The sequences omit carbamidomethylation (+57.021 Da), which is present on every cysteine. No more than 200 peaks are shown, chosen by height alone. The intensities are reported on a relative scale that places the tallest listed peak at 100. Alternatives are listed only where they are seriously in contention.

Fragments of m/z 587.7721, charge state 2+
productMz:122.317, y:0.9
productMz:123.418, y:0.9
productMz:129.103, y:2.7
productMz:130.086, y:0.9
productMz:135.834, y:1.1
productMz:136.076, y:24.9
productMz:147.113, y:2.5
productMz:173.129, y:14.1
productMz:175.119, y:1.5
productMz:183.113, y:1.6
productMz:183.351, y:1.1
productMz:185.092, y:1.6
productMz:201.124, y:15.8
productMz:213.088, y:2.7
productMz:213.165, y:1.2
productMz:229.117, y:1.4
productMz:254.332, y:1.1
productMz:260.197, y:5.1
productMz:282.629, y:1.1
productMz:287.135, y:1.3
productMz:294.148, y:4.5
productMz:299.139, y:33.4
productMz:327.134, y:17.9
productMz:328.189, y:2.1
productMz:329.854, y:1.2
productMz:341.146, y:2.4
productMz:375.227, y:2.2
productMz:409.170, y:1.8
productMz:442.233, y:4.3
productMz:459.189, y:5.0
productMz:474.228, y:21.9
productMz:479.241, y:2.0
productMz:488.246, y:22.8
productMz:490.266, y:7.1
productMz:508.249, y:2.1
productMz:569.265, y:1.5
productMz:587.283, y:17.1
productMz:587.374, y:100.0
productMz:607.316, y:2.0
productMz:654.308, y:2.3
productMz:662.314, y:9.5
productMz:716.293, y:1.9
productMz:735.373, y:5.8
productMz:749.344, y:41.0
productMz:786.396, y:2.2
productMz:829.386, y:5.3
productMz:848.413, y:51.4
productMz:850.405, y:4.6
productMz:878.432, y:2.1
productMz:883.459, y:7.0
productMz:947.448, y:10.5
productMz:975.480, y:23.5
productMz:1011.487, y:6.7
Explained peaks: y(1) = 175.119, y(4) = 490.266, y(6) = 662.314, y(7) = 749.344, y(8) = 848.413, y(9) = 1011.487, b(2) = 327.134, y(2)-NH3 = 287.135, y(5)-H2O 2+ = 294.148, a(2) = 299.139, immonium Y = 136.076
Top hit: YYVSGDVSER
Probability: 0.99
Mods: none | Formula: C51H75N13O19 | Calculated mass: 1173.5302 Da | Backbone bonds with an ion: 6 of 9 | Neutral mass: 1173.530 Da | Residues whose order the peaks leave open: G5-D6, V7-E9

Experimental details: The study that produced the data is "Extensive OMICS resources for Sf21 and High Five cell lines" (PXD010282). Organisms in this study: Spodoptera frugiperda and Trichoplusia ni. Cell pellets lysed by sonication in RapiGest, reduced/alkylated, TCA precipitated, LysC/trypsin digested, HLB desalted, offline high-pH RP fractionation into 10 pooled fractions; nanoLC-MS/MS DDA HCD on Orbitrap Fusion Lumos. The sample: strain: High Five; material: cells; extract: tryptic peptides, high pH reversed-phase prefractionated; method: MaxQuant Andromeda peak list, HCD FTMS. Protease used: trypsin. The software merged each recognised isotope cluster into one peak at charge 1.